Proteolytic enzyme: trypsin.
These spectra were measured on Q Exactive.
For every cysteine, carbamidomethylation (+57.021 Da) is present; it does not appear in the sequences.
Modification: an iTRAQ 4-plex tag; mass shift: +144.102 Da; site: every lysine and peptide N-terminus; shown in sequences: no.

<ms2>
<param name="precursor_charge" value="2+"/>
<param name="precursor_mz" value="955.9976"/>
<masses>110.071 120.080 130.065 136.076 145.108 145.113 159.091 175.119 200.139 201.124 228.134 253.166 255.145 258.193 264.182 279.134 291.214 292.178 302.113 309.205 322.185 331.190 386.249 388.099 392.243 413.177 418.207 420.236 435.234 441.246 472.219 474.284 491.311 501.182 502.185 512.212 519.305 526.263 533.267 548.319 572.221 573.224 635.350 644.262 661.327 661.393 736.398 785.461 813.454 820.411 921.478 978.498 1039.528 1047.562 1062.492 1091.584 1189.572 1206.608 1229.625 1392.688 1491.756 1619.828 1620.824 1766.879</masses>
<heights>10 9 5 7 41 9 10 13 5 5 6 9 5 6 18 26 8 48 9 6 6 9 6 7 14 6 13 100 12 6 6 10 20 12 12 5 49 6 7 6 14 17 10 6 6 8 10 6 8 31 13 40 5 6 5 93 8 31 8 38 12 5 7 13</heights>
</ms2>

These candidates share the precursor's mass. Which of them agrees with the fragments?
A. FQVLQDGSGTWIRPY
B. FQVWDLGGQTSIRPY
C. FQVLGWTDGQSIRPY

It is B, FQVWDLGGQTSIRPY. Matched b and y ions stand at 9 for A, 16 for B and 11 for C.

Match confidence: 99%
Fragment annotation: 420.236 [b(2)], 1091.584 [y(10)], 519.305 [b(3)], 292.178 [b(1)], 145.108 [intact tag], 978.498 [y(9)], 1392.688 [y(12)], 1206.608 [y(11)], 820.411 [b(5)], 279.134 [y(2)], 491.311 [a(3)], 264.182 [a(1)], 392.243 [a(2)], 921.478 [y(8)], 418.207 [y(3)-NH3], 1491.756 [y(13)], 435.234 [y(3)], 736.398 [y(6)], 635.350 [y(5)], 159.091 [W immonium], 302.113 [internal-WD], 120.080 [F immonium], 136.076 [Y immonium], 1620.824 [y(14) 13C], 228.134 [internal-QV], 548.319 [y(4)], 472.219 [internal-WDLG], 1619.828 [y(14)], 200.139 [internal-QV-CO], 201.124 [internal-SI]